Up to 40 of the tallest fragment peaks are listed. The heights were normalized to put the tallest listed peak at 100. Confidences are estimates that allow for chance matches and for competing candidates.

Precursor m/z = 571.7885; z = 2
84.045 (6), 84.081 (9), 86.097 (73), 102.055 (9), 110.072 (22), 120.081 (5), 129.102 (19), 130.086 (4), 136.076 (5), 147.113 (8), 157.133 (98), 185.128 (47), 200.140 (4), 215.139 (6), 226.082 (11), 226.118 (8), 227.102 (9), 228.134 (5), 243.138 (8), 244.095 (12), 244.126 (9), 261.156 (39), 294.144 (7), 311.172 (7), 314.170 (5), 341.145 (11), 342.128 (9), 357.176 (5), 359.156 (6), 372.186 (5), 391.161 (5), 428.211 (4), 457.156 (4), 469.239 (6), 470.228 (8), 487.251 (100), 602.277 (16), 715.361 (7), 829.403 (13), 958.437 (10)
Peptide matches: {"ALENIDPENK": "secure"}
Modifications: none; Monoisotopic mass: 1141.5615 Da; Matched intensity: 86%; Backbone bonds with an ion: 7 of 9; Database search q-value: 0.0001; Protein's organism: Dreissena polymorpha; Measured neutral mass: 1141.562 Da; Order not fixed by the main ion series: A1-L2, P7-E8
Identified fragments:
m/z 147.113: y1
m/z 261.156: y2
m/z 487.251: y4
m/z 602.277: y5
m/z 715.361: y6
m/z 829.403: y7
m/z 185.128: b2
m/z 314.170: b3
m/z 428.211: b4
m/z 129.102: y1-18
m/z 130.086: y1-17
m/z 244.126: y2-17
m/z 372.186: y3-18
m/z 469.239: y4-18
m/z 470.228: y4-17
m/z 157.133: a2
m/z 200.140: int(NI-28)
m/z 226.082: int(EN-18)
m/z 227.102: int(PE)
m/z 228.134: int(NI)
m/z 244.095: int(EN)
m/z 341.145: int(PEN)
m/z 342.128: int(DPE)
m/z 357.176: int(LEN)
m/z 84.045: immonium E-18
m/z 84.081: immonium K-17
m/z 86.097: immonium L/I
m/z 102.055: immonium E

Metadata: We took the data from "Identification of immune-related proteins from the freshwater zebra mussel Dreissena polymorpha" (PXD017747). This sample is of Dreissena polymorpha origin. Digest: trypsin. Source instrument: Q Exactive HF.